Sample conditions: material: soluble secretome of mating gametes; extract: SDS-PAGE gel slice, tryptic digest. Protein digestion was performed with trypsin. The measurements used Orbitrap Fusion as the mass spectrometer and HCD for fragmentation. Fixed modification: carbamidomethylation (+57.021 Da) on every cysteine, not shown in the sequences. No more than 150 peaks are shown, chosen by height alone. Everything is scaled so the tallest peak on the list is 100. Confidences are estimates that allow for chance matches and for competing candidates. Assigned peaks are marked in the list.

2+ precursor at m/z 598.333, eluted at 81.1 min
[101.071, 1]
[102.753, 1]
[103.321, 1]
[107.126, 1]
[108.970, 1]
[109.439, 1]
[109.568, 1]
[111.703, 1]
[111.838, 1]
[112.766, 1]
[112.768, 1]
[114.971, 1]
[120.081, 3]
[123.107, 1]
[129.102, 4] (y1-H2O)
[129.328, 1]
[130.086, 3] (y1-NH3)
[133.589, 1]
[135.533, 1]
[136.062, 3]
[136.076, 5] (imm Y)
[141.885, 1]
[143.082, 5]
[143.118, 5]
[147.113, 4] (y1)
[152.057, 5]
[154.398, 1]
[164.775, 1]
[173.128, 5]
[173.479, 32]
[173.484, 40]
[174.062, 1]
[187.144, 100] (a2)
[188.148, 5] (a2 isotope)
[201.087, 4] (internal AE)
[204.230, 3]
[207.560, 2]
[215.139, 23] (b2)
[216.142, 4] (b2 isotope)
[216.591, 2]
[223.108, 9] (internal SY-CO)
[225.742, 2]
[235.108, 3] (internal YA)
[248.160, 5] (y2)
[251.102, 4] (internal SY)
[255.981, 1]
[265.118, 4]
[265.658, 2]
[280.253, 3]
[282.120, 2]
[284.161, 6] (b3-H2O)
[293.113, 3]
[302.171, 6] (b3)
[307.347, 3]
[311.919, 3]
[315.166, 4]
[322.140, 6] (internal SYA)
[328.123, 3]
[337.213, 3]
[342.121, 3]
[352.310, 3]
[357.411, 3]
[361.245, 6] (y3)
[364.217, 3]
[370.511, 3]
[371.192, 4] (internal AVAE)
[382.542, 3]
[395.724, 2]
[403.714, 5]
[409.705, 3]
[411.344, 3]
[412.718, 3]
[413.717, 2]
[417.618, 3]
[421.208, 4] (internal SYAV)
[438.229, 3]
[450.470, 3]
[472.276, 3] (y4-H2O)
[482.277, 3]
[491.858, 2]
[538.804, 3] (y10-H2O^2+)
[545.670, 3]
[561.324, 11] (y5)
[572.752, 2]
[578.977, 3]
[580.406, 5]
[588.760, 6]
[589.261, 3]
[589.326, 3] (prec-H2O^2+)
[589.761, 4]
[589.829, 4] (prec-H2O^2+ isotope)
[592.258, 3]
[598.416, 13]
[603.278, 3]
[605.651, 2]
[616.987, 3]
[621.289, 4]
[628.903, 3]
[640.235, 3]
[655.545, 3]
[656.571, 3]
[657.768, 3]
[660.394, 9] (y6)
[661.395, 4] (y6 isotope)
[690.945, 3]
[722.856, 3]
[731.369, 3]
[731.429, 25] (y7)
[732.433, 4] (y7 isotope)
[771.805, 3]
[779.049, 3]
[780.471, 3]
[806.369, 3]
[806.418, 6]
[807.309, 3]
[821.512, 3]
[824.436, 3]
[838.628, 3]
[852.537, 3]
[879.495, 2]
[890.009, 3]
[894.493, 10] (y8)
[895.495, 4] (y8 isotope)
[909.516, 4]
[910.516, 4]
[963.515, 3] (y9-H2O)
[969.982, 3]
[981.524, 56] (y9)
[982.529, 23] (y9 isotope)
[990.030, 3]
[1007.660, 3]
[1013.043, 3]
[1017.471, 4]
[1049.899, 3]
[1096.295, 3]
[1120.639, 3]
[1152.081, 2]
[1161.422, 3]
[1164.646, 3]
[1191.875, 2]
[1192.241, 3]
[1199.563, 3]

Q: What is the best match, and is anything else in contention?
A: TLSYAVAELTK
Match probability: 99%

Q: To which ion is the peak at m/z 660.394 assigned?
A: The ion y6 accounts for m/z 660.394: the last 6 residues (VAELTK), charge 1+.

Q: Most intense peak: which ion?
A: The ion a2 gives the peak at m/z 187.144; it corresponds to the first 2 residues (TL), charge 1+, minus CO.